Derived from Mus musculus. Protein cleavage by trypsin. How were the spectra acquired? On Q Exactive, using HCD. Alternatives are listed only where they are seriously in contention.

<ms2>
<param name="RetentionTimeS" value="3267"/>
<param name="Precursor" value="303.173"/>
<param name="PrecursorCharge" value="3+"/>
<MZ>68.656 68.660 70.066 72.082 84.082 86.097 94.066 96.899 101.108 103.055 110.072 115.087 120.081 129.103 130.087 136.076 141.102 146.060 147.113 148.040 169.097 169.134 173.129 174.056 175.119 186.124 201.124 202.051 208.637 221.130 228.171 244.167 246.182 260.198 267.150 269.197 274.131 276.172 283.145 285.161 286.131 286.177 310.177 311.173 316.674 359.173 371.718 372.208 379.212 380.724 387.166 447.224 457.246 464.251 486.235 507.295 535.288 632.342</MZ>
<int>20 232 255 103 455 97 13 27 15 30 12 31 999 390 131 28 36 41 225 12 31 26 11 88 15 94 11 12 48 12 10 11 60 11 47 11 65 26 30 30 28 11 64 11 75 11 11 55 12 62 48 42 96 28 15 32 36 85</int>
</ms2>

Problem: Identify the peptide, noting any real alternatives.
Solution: FKPAW[+31.9898]VK (strong)

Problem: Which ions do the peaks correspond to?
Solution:
y1+	147.11
y2+	246.18
y3+	464.25
y4+	535.29
y5+	632.34
y5++	316.67
y6++	380.72
b2+	276.17
y1-H2O+	129.10
y1-NH3+	130.09
y2-H2O+	228.17
y3-NH3+	447.22
y6-NH3++	372.21
internal-PA-CO	141.10
internal-PA	169.10
internal-PAW[+31.9898]	387.17
internal-PAW[+31.9898]V	486.24
immonium P	70.07
immonium V	72.08
immonium K-NH3	84.08
immonium K	101.11
immonium F	120.08